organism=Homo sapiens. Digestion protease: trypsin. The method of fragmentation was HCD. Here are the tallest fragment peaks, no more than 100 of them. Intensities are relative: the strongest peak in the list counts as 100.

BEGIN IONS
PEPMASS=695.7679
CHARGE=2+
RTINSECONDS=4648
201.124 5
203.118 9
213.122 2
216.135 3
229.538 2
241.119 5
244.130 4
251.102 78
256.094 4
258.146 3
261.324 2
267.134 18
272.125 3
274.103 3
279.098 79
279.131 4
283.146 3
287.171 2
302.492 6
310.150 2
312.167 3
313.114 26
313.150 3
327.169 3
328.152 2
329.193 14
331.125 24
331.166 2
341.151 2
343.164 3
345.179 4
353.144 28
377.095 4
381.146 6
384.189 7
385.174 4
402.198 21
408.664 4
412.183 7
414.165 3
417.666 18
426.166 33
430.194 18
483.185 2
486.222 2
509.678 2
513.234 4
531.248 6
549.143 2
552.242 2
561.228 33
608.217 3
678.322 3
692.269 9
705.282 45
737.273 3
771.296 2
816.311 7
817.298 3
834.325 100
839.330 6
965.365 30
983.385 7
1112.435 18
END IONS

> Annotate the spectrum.
329.193 y3 +PGR, 737.273 y4 +C[Glutathione], 834.325 y5 +P, 417.666 y5++, 965.365 y6 +M, 483.185 y6++, 1112.435 y7 +F, 279.098 b2 +DY, 426.166 b3 +F, 312.167 y3-NH3, 817.298 y5-NH3, 251.102 a2

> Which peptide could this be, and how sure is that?
DYFMPC[Glutathione]PGR
How sure: high, 90%
Could also be: none

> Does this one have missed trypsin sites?
No missed sites.

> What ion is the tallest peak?
The ion y5 accounts for m/z 834.325: the last 5 residues (PCPGR), charge 1+.

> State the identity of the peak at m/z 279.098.
m/z 279.098, ion b2, the first 2 residues (DY), charge 1+.

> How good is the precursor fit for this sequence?
Computed m/z 695.7649, giving +4.4 ppm error.